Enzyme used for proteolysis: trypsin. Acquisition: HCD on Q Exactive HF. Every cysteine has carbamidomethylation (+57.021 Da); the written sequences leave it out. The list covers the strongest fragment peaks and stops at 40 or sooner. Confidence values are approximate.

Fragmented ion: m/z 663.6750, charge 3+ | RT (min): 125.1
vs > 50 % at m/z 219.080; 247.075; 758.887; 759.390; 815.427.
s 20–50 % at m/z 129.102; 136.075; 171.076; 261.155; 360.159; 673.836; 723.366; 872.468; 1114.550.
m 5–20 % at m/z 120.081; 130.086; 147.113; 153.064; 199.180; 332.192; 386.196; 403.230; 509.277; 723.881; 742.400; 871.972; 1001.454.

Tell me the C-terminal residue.
The residue is lysine (K).

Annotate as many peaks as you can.
immonium F (120.081); y_1-H2O (129.102); y_1-NH3 (130.086); y_1 (147.113); a_2 (219.080); b_2 (247.075); y_2 (261.155); y_3 (332.192); b_3 (360.159); y_4 (403.230); y_12 2+ (673.836); y_13 2+ (723.366); y_7 (742.400); y_14 2+ (758.887); y_14 2+ iso1 (759.390); y_15 2+ (815.427); y_16 2+ (871.972)

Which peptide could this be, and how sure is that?
* DMLLAVGDRFEPEIAANK	very high

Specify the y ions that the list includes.
y1, y2, y3, y4, y7, y12, y13, y14, y15 and y16.

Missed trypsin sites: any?
1, located after R9.

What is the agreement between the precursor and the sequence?
Referenced to the computed m/z of 663.6752, the error is -0.3 ppm.